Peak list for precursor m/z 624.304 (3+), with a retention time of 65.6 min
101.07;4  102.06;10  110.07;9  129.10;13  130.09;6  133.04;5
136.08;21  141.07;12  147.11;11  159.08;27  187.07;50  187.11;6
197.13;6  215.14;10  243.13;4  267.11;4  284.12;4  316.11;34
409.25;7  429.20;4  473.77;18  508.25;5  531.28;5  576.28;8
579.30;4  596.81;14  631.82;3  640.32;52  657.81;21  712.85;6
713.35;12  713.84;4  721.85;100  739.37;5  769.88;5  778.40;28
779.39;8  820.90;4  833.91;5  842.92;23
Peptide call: GEEIYSMDEGIRTRSK
Confidence: very strong
Alternatives: nothing close
Modified residues: none; Chemical formula: C77H127N23O29S; Share of listed intensity explained: 81%; Bond coverage: 9 of 15; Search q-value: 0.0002; Protein: Importin-9 (IPO9, Q96P70); Location: 885-900; Measured neutral mass: 1869.890 Da; Order taken from the database: G1-E2, G10-S15
Peak assignments:
147.11	y1
409.25	y7 2+
473.77	y8 2+
531.28	y9 2+
596.81	y10 2+
640.32	y11 2+
721.85	y12 2+
778.40	y13 2+
842.92	y14 2+
187.07	b2
316.11	b3
429.20	b4
129.10	y1-H2O
130.09	y1-NH3
631.82	y11-NH3 2+
712.85	y12-H2O 2+
713.35	y12-NH3 2+
769.88	y13-NH3 2+
833.91	y14-H2O 2+
159.08	a2
215.14	internal-EI-CO
243.13	internal-EI
102.06	immonium E
136.08	immonium Y

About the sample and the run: The material is from Homo sapiens. The sample: material: brain; extract: sarkosyl-insoluble fraction; clinical group: Parkinson's disease; method: label-free LC-MS/MS, Q Exactive Plus. The sample was digested using trypsin. MS/MS fragmentation: HCD.